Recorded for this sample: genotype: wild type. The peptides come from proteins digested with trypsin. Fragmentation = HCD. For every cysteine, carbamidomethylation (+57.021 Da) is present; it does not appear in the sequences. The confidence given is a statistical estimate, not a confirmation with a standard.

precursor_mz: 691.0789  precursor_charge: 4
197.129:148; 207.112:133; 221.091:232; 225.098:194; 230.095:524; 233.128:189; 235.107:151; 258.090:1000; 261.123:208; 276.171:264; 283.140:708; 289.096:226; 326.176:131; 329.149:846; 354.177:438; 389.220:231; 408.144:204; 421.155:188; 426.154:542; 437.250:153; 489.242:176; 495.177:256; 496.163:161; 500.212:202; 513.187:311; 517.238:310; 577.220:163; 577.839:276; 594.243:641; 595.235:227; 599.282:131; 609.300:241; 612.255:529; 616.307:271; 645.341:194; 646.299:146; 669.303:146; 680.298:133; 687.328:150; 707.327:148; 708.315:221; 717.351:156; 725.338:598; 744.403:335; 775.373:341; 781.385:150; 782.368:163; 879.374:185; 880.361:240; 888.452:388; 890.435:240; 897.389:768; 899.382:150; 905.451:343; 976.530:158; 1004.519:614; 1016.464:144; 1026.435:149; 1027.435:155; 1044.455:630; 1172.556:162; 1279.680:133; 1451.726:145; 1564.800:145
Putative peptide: CQHSVLGDFKPYKPGQAYVPCYF (prob. 0.90)
Molecular formula: C128H181N31O34S2
Calculated monoisotopic mass: 2760.2829 Da
Precursor error: +1.3 ppm
Intensity explained: 68%
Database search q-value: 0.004
Neutral mass: 2760.286 Da
Peptide ends: one end was not made by the enzyme
Residues whose order the peaks leave open: C1-Q2, P11-C21, Y22-F23
Marked peaks:
m/z 197.129: internal VP
m/z 207.112: internal AY-CO
m/z 225.098: internal HS
m/z 230.095: internal PC-CO
m/z 233.128: internal PY-CO
m/z 235.107: internal AY
m/z 258.090: internal PC
m/z 261.123: internal PY
m/z 276.171: internal FK
m/z 283.140: internal PGQ
m/z 289.096: b2+
m/z 329.149: y2+
m/z 354.177: internal PGQA
m/z 389.220: internal KPY
m/z 408.144: b3-H2O+
m/z 421.155: internal PCY
m/z 426.154: b3+
m/z 437.250: internal HSVL
m/z 495.177: b4-H2O+
m/z 496.163: b4-NH3+
m/z 513.187: b4+
m/z 517.238: internal PGQAY
m/z 594.243: b5-H2O+
m/z 612.255: b5+
m/z 616.307: internal PGQAYV
m/z 707.327: b6-H2O+
m/z 708.315: b6-NH3+
m/z 717.351: y18+++
m/z 725.338: b6+
m/z 782.368: b7+
m/z 879.374: b8-H2O+
m/z 880.361: b8-NH3+
m/z 897.389: b8+
m/z 1016.464: a9+
m/z 1027.435: b9-NH3+
m/z 1044.455: b9+
m/z 1172.556: b10+